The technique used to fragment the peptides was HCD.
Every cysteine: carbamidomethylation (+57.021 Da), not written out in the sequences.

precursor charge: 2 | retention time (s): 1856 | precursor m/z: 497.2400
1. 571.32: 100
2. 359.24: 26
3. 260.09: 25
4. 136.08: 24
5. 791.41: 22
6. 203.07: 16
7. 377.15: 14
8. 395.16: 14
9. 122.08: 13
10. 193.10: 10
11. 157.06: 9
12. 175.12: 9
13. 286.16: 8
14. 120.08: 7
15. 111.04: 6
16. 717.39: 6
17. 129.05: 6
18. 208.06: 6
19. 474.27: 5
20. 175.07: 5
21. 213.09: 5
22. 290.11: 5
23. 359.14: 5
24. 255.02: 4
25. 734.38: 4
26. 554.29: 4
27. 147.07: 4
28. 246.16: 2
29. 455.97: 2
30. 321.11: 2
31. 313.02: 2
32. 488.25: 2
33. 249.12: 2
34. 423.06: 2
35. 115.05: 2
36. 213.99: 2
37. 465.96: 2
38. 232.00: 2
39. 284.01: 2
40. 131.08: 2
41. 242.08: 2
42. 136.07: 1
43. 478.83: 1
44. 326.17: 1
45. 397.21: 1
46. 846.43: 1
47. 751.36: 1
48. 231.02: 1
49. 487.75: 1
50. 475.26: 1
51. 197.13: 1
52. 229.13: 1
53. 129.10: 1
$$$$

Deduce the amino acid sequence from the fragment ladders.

From precursor m/z 497.2400 and charge 2+, the neutral mass comes to 992.465 Da.

y-ion series, C-terminus onward, starting at 19.018 (water plus a proton):
y1 175.12: +156.10 = R
y2 246.16: +71.04 = A
y3 359.24: +113.08 = L/I
y4 474.27: +115.03 = D
y5 571.32: +97.05 = P
y6 734.38: +163.06 = Y
y7 791.41: +57.03 = G
Last y -> MH+ (whole peptide): 202.06 = a gap that fits A + M, or D + S (order open)

We read the b series from the N-terminus, starting from a proton (1.007):
b2 203.07: +202.06 = a gap that fits A + M, or D + S (order open)
b3 260.09: +57.02 = G

These steps get as far as <gap 202.06>GYPDLAR, leaving the gaps open. Any L could be I.

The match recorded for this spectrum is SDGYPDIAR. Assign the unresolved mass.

202.06: SD, 202.059 by calculation
Its calculated mass is 992.456 Da, and the precursor gives 992.465.

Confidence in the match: 90%
Fragment matches:
imm(Y): 136.08
a2: 175.07
y1: 175.12
b2: 203.07
int(PD): 213.09
y2-NH3: 229.13
b3-H2O: 242.08
y2: 246.16
b3: 260.09
y5++: 286.16
int(PDI): 326.17
y3: 359.24
int(PDIA): 397.21
y4: 474.27
y5-NH3: 554.29
y5: 571.32
y6: 734.38
y7: 791.41